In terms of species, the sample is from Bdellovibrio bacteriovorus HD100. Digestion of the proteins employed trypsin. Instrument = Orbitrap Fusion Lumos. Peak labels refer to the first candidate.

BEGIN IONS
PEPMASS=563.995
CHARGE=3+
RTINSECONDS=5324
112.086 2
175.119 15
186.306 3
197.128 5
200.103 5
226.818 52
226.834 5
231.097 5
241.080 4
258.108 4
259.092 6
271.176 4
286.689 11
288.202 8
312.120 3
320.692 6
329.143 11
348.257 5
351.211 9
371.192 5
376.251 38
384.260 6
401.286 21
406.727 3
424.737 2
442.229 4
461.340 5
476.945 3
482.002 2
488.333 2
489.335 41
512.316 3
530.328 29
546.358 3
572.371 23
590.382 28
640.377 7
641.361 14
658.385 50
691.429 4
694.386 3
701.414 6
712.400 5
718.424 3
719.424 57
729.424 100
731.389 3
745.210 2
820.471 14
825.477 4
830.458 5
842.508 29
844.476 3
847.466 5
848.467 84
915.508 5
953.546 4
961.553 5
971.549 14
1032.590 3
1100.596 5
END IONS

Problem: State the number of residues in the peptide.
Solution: A total of 12 residues.

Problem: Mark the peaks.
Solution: 112.086 Imm-R-NH3, 175.119 y1, 200.103 int. AQ, 231.097 int. TE, 241.080 int. EE-H2O, 258.108 int. QE, 259.092 int. EE, 271.176 y2-NH3, 288.202 y2, 320.692 y5-H2O++, 329.143 int. AQE, 348.257 a1, 371.192 int. QEL, 376.251 b1, 384.260 y3-NH3, 401.286 y3, 442.229 int. EIAQ, 461.340 a2, 489.335 b2, 512.316 y4-H2O, 530.328 y4, 572.371 b3-H2O, 590.382 b3, 640.377 y5-H2O, 641.361 y5-NH3, 658.385 y5, 691.429 a4, 701.414 b4-H2O, 712.400 y6-NH3, 719.424 b4, 729.424 y6, 820.471 a5, 825.477 y7-NH3, 830.458 b5-H2O, 842.508 y7, 848.467 b5, 953.546 y8-H2O, 961.553 b6, 971.549 y8, 1032.590 b7, 1100.596 y9

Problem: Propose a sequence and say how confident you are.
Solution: (tmtpro)-ALTEEIAQELLR, probability 0.99